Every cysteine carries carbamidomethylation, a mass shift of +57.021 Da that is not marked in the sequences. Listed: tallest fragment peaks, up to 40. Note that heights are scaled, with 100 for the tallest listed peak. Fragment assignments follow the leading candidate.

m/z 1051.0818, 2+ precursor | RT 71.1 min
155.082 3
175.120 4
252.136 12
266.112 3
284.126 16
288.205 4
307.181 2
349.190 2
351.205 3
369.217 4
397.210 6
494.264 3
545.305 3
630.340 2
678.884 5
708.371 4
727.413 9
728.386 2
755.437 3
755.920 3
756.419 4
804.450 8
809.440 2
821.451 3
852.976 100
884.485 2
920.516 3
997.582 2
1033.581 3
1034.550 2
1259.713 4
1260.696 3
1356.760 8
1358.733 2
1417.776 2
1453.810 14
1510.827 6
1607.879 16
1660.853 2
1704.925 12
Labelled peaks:
175.120,y1+ +R
288.205,y2+ +L
545.305,y4+ +QE
708.371,y5+ +Y
821.451,y6+ +I
920.516,y7+ +V
1259.713,y10+ +PEI
1356.760,y11+ +P
678.884,y11++
1453.810,y12+ +P
727.413,y12++
1510.827,y13+ +G
755.920,y13++
1607.879,y14+ +P
804.450,y14++
1704.925,y15+ +P
852.976,y15++
284.126,b3+ +(fo)-TGP
397.210,b4+ +L
494.264,b5+ +P
266.112,b3-H2O+
369.217,a4+
155.082,int(GP)
252.136,int(PPG)
349.190,int(PPGP)
756.419,y13++ iso1
ID: (fo)-TGPLPPGPPPEIVIYQELR - favoured, 80%

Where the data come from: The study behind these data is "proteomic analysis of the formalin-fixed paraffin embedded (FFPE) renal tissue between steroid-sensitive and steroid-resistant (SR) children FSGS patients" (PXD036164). The sample material stems from Homo sapiens. The sample: material: kidney biopsy, formalin-fixed paraffin-embedded; clinical group: focal segmental glomerulosclerosis (children). Cleavage enzyme: trypsin. Run on Q Exactive HF, fragmented with HCD.